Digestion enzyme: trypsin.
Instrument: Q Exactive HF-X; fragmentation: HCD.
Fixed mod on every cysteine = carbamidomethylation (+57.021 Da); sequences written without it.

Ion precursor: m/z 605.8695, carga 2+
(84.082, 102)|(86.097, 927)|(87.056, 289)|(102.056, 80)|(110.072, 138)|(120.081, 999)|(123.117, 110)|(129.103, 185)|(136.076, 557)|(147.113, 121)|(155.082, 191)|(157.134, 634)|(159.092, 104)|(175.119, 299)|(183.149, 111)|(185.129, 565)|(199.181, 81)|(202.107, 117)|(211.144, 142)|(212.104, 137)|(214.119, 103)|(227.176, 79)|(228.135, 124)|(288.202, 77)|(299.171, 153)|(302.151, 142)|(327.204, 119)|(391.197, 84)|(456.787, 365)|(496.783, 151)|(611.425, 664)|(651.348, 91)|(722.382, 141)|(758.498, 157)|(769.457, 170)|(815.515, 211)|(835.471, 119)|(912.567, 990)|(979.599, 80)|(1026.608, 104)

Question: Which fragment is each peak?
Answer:
175.119 y1
288.202 y2
611.425 y5
758.498 y6
815.515 y7
912.567 y8
456.787 y8^2
1026.608 y9
185.129 b2
299.171 b3
157.134 a2
155.082 PG internal
183.149 PI-28 internal
199.181 IL-28 internal
211.144 PI internal
212.104 NP internal
227.176 IL internal
228.135 LN internal
302.151 PGF internal
86.097 immonium L/I
87.056 immonium N
120.081 immonium F

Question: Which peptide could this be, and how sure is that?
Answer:
1. ALNPGFPILLR, very high

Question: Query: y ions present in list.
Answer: y1, y2, y5, y6, y7, y8 and y9.